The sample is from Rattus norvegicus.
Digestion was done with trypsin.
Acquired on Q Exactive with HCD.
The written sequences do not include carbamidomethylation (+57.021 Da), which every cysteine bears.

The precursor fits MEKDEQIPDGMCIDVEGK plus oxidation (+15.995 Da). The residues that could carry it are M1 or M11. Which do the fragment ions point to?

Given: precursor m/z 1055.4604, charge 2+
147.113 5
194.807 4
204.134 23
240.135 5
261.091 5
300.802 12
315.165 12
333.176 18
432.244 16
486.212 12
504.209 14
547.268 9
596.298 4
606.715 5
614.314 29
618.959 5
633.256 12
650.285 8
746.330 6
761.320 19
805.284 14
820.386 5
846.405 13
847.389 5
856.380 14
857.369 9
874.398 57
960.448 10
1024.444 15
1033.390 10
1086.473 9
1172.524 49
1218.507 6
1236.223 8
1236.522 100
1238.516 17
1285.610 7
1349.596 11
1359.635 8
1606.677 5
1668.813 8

ion(s): b(6) at 761.320, b(7) at 874.398 and y(11) at 1236.522 | fits: M11 | does not fit: M1. The modification is on M11: MEKDEQIPDGM(ox)CIDVEGK.

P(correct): 0.99
Ion assignments:
y(1)	147.11
y(2)	204.13
b(2)	261.09
y(3)-H2O	315.17
y(3)	333.18
y(4)	432.24
b(4)	504.21
y(5)	547.27
b(5)	633.26
b(6)	761.32
y(7)	820.39
a(7)	846.41
b(7)-H2O	856.38
b(7)-NH3	857.37
b(7)	874.40
y(9)-CH4SO	960.45
y(9)	1024.44
b(9)	1086.47
y(11)-CH4SO	1172.52
y(11)-H2O	1218.51
y(11)	1236.52
y(12)-CH4SO	1285.61
y(12)	1349.60